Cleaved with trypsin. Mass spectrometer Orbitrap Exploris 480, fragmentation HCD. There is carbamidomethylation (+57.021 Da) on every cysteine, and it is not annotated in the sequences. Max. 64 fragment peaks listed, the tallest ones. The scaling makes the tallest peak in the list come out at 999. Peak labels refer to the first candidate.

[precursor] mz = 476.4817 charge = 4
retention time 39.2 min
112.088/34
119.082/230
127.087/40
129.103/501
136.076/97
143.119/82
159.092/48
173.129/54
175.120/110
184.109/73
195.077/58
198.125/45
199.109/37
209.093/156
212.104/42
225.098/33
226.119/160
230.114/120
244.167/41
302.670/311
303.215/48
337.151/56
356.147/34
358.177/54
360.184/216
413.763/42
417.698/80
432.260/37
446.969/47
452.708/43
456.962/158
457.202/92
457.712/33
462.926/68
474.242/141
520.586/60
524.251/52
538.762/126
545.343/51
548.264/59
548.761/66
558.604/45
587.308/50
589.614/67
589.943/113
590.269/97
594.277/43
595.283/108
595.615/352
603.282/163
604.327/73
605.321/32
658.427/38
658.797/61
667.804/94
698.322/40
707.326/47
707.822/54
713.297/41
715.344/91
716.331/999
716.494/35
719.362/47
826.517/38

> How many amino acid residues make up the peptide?
Residues: 15.

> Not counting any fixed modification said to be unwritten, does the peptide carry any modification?
No, none.

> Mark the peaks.
175.120 (y1+), 302.670 (y4++), 719.362 (y5+), 360.184 (y5++), 417.698 (y6++), 474.242 (y7++), 538.762 (y8++), 603.282 (y9++), 667.804 (y10++), 716.331 (y11++), 520.586 (y12+++), 558.604 (y13+++), 230.114 (b2+), 587.308 (y4-NH3+), 594.277 (y9-H2O++), 658.797 (y10-H2O++), 707.326 (y11-H2O++), 707.822 (y11-NH3++), 212.104 (b2-H2O+), 356.147 (internal-PEE), 713.297 (internal-PEEELD), 112.088 (immonium R-NH3), 159.092 (immonium W)

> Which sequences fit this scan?
TQNKPEEELDDWSRR (confidence 99%)

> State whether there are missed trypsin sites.
Total missed: 1 (after R14).

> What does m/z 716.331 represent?
Peak m/z 716.331 -> y11++: the last 11 residues (PEEELDDWSRR), charge 2+.

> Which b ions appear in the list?
b2.